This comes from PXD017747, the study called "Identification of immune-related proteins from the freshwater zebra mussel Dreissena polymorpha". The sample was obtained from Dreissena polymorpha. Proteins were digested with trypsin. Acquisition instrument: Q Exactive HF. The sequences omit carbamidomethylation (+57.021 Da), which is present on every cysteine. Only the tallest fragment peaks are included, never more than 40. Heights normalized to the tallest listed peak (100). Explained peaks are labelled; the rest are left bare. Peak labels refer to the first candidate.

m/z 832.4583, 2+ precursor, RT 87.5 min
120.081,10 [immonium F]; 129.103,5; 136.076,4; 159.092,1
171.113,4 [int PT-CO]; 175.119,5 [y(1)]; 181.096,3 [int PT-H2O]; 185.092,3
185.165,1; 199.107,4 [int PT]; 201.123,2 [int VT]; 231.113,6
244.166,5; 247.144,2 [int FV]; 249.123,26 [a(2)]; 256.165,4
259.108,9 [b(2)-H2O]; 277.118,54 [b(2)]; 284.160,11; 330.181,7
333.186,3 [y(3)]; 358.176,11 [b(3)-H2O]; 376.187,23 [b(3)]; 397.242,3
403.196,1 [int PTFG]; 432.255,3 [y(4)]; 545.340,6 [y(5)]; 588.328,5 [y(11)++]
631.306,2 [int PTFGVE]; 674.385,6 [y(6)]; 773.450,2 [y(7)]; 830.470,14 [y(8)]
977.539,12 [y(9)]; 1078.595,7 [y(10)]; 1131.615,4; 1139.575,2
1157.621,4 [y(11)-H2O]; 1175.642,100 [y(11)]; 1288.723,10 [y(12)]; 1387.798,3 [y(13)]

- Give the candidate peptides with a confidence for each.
  #1 EFVLPTFGVEIVTGR	99%

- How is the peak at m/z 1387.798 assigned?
  You are looking at y(13) at m/z 1387.798, which corresponds to the last 13 residues (VLPTFGVEIVTGR), charge 1+.

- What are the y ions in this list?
  y1, y3, y4, y5, y6, y7, y8, y9, y10, y11, y12 and y13.